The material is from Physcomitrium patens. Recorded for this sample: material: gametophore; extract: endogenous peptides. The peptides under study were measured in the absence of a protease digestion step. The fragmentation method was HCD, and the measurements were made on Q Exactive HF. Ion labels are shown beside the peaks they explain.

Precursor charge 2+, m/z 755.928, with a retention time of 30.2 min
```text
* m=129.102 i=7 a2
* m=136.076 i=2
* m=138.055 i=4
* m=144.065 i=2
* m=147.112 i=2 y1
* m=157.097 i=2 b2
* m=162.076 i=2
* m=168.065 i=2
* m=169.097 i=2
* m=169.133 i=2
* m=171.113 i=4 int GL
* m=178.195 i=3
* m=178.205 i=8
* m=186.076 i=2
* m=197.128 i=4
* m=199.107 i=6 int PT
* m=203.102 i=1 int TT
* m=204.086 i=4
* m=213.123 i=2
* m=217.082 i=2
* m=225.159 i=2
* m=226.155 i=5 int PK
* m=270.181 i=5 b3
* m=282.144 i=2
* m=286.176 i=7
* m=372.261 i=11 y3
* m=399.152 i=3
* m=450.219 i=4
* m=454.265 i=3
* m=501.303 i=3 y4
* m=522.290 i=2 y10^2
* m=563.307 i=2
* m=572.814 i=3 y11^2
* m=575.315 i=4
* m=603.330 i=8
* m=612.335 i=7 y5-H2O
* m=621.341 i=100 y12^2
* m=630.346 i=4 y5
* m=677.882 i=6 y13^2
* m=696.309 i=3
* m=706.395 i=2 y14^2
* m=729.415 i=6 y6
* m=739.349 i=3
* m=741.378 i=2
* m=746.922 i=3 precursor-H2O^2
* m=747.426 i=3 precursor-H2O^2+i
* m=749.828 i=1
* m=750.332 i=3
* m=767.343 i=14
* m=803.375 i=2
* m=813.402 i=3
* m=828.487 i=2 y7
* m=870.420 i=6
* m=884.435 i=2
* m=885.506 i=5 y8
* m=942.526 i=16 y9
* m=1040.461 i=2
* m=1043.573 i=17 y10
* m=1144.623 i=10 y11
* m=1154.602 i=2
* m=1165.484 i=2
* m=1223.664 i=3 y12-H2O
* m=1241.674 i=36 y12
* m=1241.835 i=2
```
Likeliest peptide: VGLPTTGGVVEEPKK (99%)
Modified residues: none | Intensity explained: 69% | Backbone bonds with an ion: 13 of 14 | Measured neutral mass: 1509.841 Da | Order taken from the database: P13-K14